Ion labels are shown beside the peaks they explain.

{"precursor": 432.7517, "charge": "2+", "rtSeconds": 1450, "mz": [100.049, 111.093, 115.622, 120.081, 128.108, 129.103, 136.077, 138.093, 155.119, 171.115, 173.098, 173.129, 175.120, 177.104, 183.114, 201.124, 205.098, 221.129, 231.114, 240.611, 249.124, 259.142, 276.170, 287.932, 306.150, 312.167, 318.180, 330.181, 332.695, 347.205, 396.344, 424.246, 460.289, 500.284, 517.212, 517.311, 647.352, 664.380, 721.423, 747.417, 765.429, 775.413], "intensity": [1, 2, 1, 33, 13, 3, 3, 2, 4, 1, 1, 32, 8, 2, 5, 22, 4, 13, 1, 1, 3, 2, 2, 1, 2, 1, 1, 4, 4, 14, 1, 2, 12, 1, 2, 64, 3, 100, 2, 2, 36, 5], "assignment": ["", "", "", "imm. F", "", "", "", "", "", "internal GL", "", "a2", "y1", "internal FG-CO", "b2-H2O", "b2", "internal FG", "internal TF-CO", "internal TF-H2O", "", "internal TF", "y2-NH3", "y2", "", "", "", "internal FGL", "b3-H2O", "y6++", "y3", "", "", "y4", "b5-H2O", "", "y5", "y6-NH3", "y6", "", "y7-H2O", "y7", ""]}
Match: VTFGLATR (confidence 0.99)
Calculated mass: 863.4865 Da
Precursor error: +2.7 ppm
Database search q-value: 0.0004
Neutral mass: 863.489 Da
Order not fixed by the main ion series: none

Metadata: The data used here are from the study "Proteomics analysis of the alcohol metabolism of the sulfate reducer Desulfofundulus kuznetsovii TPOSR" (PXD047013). Species sampled: Desulfofundulus sp. TPOSR. The digest was prepared with trypsin. How were the spectra acquired? On Orbitrap Exploris 480, using HCD.